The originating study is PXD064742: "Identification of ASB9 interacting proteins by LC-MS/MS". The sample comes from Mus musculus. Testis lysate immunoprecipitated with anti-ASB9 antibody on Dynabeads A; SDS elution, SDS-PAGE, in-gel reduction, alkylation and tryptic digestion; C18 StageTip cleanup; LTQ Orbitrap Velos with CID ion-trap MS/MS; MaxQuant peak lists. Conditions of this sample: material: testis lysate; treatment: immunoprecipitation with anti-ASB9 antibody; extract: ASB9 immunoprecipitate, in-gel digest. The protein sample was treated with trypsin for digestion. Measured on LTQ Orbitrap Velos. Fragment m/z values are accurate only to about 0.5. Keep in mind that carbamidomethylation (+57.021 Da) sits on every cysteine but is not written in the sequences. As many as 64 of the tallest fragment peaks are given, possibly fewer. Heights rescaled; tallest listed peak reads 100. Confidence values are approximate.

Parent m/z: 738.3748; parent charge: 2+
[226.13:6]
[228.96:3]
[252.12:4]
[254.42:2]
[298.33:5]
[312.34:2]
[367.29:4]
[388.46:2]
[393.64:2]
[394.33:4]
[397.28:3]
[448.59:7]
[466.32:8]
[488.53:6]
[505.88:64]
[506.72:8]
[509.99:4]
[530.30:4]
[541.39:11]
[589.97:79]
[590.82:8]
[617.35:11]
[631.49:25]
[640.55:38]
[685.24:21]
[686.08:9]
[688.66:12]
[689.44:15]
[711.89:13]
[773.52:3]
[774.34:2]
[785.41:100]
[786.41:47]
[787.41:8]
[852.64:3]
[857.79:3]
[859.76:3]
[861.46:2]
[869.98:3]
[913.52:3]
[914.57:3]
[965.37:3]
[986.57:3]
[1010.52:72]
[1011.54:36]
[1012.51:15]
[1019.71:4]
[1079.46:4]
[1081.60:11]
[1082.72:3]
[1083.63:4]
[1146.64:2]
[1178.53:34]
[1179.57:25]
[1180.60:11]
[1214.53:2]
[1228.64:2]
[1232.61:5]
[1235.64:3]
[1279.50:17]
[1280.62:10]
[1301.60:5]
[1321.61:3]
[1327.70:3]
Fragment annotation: 312.34 (y2); 530.30 (y4); 617.35 (y5); 785.41 (y7); 913.52 (y8); 1010.52 (y9); 505.88 (y9++); 1081.60 (y10); 541.39 (y10++); 1178.53 (y11); 589.97 (y11++); 1279.50 (y12); 640.55 (y12++); 298.33 (b3); 466.32 (b5); 1301.60 (b13); 631.49 (y12-H2O++); 1146.64 (b12-H2O); 367.29 (a4); 786.41 (y7 isotope); 1011.54 (y9 isotope); 1082.72 (y10 isotope); 1179.57 (y11 isotope); 1280.62 (y12 isotope)
Proposed peptide: VPTPAPQPASMSHR [very strong]
PTMs: none; Formula: C63H102N20O19S; Matched intensity: 74%; Source protein: Stabilizer of axonemal microtubules 4 (Saxo4, Q148A4); Protein positions: 279-292; Protein's organism: Mus musculus; Observed mass: 1474.735 Da